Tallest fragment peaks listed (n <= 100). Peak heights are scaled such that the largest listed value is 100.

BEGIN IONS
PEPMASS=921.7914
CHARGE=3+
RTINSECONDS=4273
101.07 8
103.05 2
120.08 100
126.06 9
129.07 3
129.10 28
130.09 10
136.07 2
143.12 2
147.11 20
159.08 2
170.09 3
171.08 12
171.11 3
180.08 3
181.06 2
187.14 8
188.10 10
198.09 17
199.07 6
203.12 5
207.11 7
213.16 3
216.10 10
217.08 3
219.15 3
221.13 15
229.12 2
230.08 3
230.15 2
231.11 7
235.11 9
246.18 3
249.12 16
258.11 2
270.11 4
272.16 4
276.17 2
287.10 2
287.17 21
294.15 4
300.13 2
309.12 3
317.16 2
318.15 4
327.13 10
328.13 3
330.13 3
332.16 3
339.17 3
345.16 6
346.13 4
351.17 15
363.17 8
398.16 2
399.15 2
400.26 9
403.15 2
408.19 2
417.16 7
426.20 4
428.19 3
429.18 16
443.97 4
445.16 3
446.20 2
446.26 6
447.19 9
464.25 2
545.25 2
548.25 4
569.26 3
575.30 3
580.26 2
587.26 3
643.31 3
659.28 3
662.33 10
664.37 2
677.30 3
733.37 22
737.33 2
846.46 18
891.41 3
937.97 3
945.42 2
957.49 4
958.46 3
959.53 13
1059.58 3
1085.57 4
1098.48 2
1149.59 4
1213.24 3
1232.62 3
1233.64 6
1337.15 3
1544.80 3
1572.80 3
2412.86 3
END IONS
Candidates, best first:
1. QSFTFTIGTEQNLFKLDDDVIGM[Oxidation]K | 90%
Calculated monoisotopic mass: 2762.3473 Da
Error: +1.8 ppm
From protein: Trigger factor (tig, A0AAE6M8H5)
Order not shown by the fragments: Q1-S2, T4-F14, K15-V20
Assigned peaks: 101.07 [a1]; 120.08 [imm(F)]; 129.10 [y1-H2O]; 130.09 [y1-NH3]; 147.11 [y1]; 188.10 [a2]; 198.09 [b2-H2O]; 199.07 [b2-NH3]; 216.10 [b2]; 230.15 [y2-CH4SO]; 272.16 [int TIG]; 287.17 [y3-CH4SO]; 294.15 [y2]; 318.15 [int IGM[Oxidation]]; 330.13 [int DDV]; 345.16 [b3-H2O]; 351.17 [y3]; 363.17 [b3]; 400.26 [y4-CH4SO]; 445.16 [int DDDV]; 446.20 [b4-H2O]; 447.19 [b4-NH3]; 464.25 [y4]; 575.30 [y10 2+]; 957.49 [y9-CH4SO]; 1149.59 [y10]

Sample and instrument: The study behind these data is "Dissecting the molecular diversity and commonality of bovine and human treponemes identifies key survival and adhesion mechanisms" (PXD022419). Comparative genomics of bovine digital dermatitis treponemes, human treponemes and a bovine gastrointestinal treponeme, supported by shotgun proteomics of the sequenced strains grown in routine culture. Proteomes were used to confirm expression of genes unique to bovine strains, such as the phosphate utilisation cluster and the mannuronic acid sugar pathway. Sample conditions: material: cell pellet. Proteolysis was carried out with trypsin. For these measurements the instrument was Q Exactive.